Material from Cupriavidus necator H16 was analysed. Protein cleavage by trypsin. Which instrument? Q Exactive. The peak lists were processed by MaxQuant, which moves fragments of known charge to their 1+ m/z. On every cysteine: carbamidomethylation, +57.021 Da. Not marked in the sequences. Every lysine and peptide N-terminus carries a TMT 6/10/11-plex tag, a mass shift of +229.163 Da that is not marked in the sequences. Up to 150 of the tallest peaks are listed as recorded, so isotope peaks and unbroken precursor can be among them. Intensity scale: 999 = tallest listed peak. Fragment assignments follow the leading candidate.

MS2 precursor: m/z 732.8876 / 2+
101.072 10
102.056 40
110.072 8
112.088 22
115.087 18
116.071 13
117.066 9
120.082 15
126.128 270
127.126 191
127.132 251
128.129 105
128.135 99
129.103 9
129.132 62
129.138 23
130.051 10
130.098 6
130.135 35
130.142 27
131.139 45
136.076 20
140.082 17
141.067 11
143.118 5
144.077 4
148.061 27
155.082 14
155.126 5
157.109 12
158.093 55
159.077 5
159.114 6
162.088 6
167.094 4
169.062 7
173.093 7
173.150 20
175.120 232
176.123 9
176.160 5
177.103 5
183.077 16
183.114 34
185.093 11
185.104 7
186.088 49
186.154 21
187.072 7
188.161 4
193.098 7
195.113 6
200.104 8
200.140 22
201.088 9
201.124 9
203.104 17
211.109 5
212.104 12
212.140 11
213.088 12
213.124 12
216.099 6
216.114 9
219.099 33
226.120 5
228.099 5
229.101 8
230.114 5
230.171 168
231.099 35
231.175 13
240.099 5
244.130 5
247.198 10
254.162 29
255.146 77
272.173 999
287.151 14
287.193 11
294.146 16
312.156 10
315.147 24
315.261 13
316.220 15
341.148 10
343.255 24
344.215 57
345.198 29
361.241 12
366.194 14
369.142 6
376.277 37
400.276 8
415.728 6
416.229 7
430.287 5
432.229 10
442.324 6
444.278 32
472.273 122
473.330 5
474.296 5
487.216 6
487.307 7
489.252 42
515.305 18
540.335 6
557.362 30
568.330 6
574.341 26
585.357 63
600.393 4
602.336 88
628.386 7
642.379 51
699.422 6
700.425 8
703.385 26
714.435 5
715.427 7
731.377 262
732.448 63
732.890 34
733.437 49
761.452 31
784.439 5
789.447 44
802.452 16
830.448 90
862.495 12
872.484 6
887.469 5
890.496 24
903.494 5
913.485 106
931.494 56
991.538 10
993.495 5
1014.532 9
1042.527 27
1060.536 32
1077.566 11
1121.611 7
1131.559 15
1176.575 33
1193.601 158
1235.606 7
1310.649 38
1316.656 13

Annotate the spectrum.
175.12 y(1) +R, 272.17 y(2) +P, 993.50 y(9), 344.22 b(1) +N, 472.27 b(2) +Q, 585.36 b(3) +I, 642.38 b(4) +G, 789.45 b(5) +F, 890.50 b(6) +T, 991.54 b(7) +T, 1193.60 b(9) +SD, 157.11 y(1)-18, 158.09 y(1)-17, 254.16 y(2)-18, 255.15 y(2)-17, 568.33 b(3)-17, 872.48 b(6)-18, 1176.58 b(9)-17, 316.22 a(1), 444.28 a(2), 557.36 a(3), 761.45 a(5), 732.89 precursor^2+, 185.09 int. DP-28, 203.10 int. TT, 213.09 int. DP, 101.07 imm(Q), 112.09 imm(R-17), 120.08 imm(F), 230.17 whole tag, 126.13 reporter ion, 127.13 reporter ion, 127.13 reporter ion, 128.13 reporter ion, 128.14 reporter ion, 129.13 reporter ion, 129.14 reporter ion, 130.14 reporter ion, 130.14 reporter ion, 131.14 reporter ion, 176.12 y(1) isotope, 231.18 whole tag isotope

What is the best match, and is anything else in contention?
1) NQIGFTTSDPR 0.99

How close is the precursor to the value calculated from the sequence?
The error is +2.4 ppm relative to the theoretical m/z of 732.8858.

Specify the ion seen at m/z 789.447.
The identity of the m/z 789.447 peak is b(5): the first 5 residues (NQIGF), charge 1+.